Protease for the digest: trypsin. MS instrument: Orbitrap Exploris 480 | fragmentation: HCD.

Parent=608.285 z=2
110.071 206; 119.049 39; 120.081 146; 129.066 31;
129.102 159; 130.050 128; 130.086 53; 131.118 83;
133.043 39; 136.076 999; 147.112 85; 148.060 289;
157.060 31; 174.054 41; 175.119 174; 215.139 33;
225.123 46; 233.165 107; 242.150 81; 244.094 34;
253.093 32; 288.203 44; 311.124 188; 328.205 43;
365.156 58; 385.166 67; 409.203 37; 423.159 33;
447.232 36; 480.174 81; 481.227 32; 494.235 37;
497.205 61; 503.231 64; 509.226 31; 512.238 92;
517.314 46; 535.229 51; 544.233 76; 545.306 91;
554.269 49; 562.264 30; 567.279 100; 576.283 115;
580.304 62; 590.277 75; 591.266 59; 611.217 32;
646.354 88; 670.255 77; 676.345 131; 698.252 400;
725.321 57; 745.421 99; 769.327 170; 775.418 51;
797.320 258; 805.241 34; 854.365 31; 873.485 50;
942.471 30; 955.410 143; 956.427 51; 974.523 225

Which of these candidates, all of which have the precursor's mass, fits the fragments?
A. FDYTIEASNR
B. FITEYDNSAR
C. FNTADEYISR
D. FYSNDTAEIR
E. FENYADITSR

B = FITEYDNSAR. The b and y ion matches total 4 for A, 7 for B, 1 for C, 2 for D and 1 for E.

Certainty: 0.99
Fragment annotation:
120.081: imm. F
136.076: imm. Y
175.119: y1
233.165: a2
447.232: y4
480.174: int YDNS
562.264: y5
725.321: y6
769.327: b6
854.365: y7
955.410: y8